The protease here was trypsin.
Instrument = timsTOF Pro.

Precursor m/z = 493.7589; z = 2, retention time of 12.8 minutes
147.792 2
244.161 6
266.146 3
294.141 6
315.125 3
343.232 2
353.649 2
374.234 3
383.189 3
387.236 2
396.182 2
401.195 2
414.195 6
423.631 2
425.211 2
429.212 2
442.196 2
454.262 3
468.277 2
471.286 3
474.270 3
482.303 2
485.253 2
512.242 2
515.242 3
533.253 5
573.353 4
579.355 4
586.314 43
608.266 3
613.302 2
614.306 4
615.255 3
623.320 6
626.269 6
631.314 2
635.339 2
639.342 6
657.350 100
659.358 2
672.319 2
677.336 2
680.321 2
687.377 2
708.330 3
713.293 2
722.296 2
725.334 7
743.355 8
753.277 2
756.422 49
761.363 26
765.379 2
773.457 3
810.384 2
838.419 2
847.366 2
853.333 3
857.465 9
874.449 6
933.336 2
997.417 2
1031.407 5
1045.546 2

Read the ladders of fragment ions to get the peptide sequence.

The precursor ion (m/z 493.7589, charge 2+) has a neutral mass of 985.503 Da.

The y series goes from the C-terminus, and its starting value is water plus a proton (19.018):
y2 244.161: +225.143 = a gap consistent with K + P
y3 343.232: +99.071 = V
y4 471.286: +128.054 = Q
y5 586.314: +115.028 = D
y6 657.350: +71.036 = A
y7 756.422: +99.072 = V
y8 857.465: +101.043 = T
Between the last y ion and the whole peptide (MH+): 129.05 = E

b series, read from the N-terminus, beginning at a proton (1.007):
b? 401.195: +400.188 = a stretch that the mass alone does not identify
b? 743.355: +342.160 = a stretch that the mass alone does not identify
Gap from the last b ion to MH+ - H2O: 225.14 = a gap consistent with K + P

Reading, N- to C-terminus: ETVADQV(225.143 Da) (unresolved stretches are given as masses).

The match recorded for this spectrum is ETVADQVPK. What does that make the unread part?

Gap 225.143 -> PK (225.148)
Peptide mass: 985.508 Da (calculated).

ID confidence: very strong
Fragment matches: 244.161 = y2 +PK, 343.232 = y3 +V, 471.286 = y4 +Q, 586.314 = y5 +D, 657.350 = y6 +A, 756.422 = y7 +V, 857.465 = y8 +T, 401.195 = b4, 743.355 = b7 +DQV, 454.262 = y4-NH3, 639.342 = y6-H2O, 383.189 = b4-H2O, 626.269 = b6-H2O, 725.334 = b7-H2O, 485.253 = precursor-NH3^2+, 315.125 = int. ADQ, 414.195 = int. VADQ